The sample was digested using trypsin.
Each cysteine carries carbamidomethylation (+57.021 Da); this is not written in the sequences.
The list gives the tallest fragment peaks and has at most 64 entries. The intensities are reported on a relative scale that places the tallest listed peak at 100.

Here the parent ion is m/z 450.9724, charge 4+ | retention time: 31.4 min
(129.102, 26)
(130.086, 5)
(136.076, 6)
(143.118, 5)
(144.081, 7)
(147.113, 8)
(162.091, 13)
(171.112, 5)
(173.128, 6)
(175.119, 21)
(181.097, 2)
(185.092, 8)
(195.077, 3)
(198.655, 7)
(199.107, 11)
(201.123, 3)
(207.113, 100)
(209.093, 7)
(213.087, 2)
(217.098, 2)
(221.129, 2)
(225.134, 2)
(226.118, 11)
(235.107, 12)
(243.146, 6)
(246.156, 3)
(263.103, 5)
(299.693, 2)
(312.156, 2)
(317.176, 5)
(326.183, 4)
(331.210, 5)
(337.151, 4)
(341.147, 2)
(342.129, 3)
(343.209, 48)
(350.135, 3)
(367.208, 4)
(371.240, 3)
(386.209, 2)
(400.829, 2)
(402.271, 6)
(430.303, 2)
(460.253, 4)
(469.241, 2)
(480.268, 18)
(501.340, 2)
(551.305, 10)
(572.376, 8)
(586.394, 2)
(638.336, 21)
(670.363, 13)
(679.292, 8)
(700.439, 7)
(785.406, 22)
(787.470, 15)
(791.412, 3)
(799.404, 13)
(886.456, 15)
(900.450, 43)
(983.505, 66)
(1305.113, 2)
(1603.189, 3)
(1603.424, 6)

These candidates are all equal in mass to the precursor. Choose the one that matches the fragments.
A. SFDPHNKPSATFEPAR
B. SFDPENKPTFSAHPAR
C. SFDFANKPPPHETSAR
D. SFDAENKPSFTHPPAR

The peptide is SFDPENKPTFSAHPAR (B). Matching the b and y ions to the spectrum gives 6 for A, 11 for B, 4 for C and 5 for D.

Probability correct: 99%
Interpreted peaks: 171.112: PT-CO internal, 175.119: y1, 181.097: PT-H2O internal, 185.092: DP-CO internal, 199.107: PT internal, 207.113: a2, 213.087: DP internal, 217.098: b2-H2O, 235.107: b2, 243.146: NK internal, 246.156: y2, 263.103: FD internal, 326.183: y3-NH3, 341.147: PEN internal, 342.129: DPE internal, 343.209: y3, 350.135: b3, 469.241: PENK internal, 480.268: y4, 551.305: y5, 638.336: y6, 785.406: y7, 886.456: y8, 983.505: y9
Probable co-eluting peptide: LSNGVAVIK [z=2] - 147.113: y1, 201.123: b2, 430.303: y4, 586.394: y6, 700.439: y7, 787.470: y8